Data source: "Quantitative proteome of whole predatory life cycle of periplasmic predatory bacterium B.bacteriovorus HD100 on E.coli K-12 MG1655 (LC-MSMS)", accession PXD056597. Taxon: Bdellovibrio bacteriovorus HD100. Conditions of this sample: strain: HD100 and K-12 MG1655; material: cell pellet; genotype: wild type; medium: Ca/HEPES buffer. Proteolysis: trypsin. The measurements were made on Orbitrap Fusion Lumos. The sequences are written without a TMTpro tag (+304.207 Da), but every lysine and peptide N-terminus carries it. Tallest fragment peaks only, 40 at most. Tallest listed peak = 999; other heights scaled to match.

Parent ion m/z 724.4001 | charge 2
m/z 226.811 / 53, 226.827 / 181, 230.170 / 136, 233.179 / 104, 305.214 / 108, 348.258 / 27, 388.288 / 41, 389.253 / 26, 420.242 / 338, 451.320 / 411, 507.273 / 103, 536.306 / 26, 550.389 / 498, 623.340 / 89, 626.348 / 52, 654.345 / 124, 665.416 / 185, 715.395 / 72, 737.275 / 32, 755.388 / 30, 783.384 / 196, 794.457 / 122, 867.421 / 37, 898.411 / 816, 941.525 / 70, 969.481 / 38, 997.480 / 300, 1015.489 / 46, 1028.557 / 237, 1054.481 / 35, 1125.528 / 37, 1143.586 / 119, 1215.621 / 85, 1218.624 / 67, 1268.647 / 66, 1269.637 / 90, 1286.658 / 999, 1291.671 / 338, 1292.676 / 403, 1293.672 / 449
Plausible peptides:
#1 DSFEDVK (very strong)
Calculated monoisotopic mass: 1446.7852 Da
Mass error: +0.3 ppm
Explained intensity: 51%
Bond coverage: 6 of 6
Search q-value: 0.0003
Protein's organism: Bdellovibrio bacteriovorus
Observed mass: 1446.786 Da
Residues whose order the peaks leave open: none
Fragment ions:
m/z 226.811 / 53 "n/a", 226.827 / 181 "n/a", 230.170 / 136 "n/a", 233.179 / 104 "n/a", 305.214 / 108 "whole tag", 348.258 / 27 "n/a", 388.288 / 41 "n/a", 389.253 / 26 "n/a", 420.242 / 338 "b1", 451.320 / 411 "y1", 507.273 / 103 "b2", 536.306 / 26 "n/a", 550.389 / 498 "y2", 623.340 / 89 "n/a", 626.348 / 52 "a3", 654.345 / 124 "b3", 665.416 / 185 "y3", 715.395 / 72 "parent-H2O^2", 737.275 / 32 "n/a", 755.388 / 30 "a4", 783.384 / 196 "b4", 794.457 / 122 "y4", 867.421 / 37 "n/a", 898.411 / 816 "b5", 941.525 / 70 "y5", 969.481 / 38 "a6", 997.480 / 300 "b6", 1015.489 / 46 "n/a", 1028.557 / 237 "y6", 1054.481 / 35 "n/a", 1125.528 / 37 "n/a", 1143.586 / 119 "n/a", 1215.621 / 85 "n/a", 1218.624 / 67 "n/a", 1268.647 / 66 "n/a", 1269.637 / 90 "n/a", 1286.658 / 999 "n/a", 1291.671 / 338 "n/a", 1292.676 / 403 "n/a", 1293.672 / 449 "n/a"